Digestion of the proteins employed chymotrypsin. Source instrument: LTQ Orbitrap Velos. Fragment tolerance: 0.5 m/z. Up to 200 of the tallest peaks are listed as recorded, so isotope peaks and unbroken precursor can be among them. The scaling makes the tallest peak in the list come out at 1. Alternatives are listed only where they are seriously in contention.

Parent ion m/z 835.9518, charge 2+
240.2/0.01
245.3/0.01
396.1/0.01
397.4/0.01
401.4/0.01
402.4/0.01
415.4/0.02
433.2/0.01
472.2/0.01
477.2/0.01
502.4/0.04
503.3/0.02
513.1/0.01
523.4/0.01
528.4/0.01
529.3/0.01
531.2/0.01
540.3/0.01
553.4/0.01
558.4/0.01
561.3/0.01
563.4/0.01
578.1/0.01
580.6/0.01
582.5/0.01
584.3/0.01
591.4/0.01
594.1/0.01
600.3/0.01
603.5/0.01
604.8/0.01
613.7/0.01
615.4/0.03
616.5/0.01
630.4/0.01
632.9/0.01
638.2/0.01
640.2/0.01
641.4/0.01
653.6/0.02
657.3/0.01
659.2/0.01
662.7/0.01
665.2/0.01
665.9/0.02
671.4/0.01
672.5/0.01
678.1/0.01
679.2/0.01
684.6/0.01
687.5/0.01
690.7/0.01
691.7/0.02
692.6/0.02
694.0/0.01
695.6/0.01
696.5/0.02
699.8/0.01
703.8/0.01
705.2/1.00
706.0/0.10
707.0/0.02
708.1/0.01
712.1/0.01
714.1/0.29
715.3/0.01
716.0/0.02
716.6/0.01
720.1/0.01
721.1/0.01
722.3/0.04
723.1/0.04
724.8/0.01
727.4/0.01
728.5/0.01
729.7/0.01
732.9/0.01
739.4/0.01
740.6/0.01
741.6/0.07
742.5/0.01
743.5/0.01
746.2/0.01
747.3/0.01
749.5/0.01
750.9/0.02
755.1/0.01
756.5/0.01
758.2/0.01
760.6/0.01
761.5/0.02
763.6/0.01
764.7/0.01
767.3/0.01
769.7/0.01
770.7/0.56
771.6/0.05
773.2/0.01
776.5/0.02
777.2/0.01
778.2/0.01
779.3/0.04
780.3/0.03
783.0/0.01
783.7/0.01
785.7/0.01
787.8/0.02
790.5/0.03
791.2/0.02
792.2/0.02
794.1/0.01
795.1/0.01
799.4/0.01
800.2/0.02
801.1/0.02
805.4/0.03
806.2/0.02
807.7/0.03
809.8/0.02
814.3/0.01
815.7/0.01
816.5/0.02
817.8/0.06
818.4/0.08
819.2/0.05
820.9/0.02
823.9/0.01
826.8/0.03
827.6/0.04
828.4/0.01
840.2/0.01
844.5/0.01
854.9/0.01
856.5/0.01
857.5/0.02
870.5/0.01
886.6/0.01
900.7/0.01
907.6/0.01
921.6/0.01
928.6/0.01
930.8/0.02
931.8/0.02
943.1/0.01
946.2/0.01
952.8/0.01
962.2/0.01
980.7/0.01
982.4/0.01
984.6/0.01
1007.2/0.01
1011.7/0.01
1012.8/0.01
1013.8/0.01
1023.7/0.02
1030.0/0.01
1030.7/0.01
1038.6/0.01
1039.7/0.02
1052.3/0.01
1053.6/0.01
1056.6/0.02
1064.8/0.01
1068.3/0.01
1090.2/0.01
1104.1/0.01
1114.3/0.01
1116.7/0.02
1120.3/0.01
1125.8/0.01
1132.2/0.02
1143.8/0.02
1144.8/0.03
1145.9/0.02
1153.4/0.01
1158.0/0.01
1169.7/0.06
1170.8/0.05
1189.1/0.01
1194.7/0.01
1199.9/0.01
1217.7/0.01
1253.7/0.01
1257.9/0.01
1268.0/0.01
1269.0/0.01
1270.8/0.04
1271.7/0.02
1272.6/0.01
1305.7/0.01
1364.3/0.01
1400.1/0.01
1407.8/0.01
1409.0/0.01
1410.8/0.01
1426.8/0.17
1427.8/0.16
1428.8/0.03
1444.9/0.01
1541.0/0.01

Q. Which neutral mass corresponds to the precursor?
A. That works out to 1669.889 Da: (m/z − 1.00728) × 2.

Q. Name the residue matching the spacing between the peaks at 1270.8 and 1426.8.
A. The peaks are 156.0 apart, matching arginine (R) with residue mass 156.1.

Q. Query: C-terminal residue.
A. Residue: leucine or isoleucine (L/I).

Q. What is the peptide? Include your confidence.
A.
  (+42.01)-ADGELNVDSLITRLL | 0.99

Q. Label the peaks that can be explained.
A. 502.4 y_4, 503.3 y_4 iso1, 615.4 y_5, 616.5 y_5 iso1, 705.2 b_13-H2O^2+, 714.1 b_13^2+, 722.3 y_13^2+, 741.6 b_7, 742.5 b_7 iso1, 770.7 b_14^2+ or y_14-H2O^2+, 930.8 y_8, 1143.8 y_10, 1169.7 b_11, 1170.8 b_11 iso1, 1270.8 b_12, 1271.7 b_12 iso1, 1426.8 b_13, 1427.8 b_13 iso1

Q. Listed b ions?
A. b7, b11, b12 and b13.

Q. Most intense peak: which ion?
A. The m/z 705.2 peak is b_13-H2O^2+, meaning the first 13 residues (ADGELNVDSLITR), charge 2+ after loss of water.

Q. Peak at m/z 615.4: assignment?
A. Peak m/z 615.4 -> y_5: the last 5 residues (ITRLL), charge 1+.